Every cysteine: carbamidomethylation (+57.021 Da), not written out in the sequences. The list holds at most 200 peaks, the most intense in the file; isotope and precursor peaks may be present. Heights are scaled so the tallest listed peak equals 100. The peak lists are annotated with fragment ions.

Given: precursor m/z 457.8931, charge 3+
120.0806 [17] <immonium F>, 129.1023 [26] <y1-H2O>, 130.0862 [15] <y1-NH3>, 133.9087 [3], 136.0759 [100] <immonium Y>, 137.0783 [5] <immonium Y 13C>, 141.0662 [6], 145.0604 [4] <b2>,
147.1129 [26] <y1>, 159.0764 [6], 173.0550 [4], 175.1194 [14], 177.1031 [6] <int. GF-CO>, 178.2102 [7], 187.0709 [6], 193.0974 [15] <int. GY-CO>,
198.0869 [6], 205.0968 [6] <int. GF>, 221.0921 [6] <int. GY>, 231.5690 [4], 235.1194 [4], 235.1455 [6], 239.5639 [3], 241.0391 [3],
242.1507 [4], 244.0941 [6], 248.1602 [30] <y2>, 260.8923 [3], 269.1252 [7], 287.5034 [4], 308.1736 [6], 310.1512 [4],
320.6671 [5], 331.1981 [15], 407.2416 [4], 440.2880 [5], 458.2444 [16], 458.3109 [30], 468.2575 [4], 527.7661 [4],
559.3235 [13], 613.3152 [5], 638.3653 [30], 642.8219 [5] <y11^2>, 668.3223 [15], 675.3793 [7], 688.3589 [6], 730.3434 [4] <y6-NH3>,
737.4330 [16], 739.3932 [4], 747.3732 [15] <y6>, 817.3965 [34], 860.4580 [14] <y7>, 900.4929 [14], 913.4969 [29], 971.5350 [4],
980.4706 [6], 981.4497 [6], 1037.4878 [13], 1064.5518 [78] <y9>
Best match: SGYGFINRNDTK
Match probability: 0.99
Close rivals: none in contention
Mods: none | Formula: C59H90N18O20 | Error: -0.3 ppm | Bond coverage: 7 of 11 | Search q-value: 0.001 | Residues the ladder does not order: G4-F5, N7-D10

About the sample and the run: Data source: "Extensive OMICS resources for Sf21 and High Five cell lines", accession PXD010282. The study's record names Spodoptera frugiperda and Trichoplusia ni. Experimental condition: strain: High Five; material: cells; extract: tryptic peptides, high pH reversed-phase prefractionated; method: MaxQuant Andromeda peak list, HCD FTMS. enzyme=trypsin. The software merged each recognised isotope cluster into one peak at charge 1.